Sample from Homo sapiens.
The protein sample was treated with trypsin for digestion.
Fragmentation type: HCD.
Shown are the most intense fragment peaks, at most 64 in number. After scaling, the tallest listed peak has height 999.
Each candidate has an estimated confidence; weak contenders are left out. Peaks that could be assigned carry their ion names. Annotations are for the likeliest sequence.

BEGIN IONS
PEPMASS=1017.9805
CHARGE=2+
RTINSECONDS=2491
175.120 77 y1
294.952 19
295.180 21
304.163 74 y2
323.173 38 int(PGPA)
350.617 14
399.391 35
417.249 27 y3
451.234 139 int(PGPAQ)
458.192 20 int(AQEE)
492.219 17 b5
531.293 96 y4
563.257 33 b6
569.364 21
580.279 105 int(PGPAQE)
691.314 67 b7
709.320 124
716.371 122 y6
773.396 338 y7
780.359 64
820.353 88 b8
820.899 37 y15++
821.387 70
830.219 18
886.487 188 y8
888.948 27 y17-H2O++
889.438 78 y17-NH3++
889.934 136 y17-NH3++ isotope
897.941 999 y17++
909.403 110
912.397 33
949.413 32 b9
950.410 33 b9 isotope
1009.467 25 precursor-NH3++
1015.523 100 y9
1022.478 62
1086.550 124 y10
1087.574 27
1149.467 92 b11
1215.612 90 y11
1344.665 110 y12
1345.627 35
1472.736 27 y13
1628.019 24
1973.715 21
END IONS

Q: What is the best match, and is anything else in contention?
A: (-17.03)-QEPGPAQEEAELGGQNLER (0.99)

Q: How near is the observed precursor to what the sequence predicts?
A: Against the calculated m/z of 1017.9718, the error is +8.6 ppm.

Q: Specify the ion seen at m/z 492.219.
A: The ion b5 gives the peak at m/z 492.219; it corresponds to the first 5 residues (QEPGP), charge 1+.

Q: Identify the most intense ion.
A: The peak at m/z 897.941 is assigned to y17++, which represents the last 17 residues (PGPAQEEAELGGQNLER), charge 2+.

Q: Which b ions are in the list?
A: b5, b6, b7, b8, b9 and b11.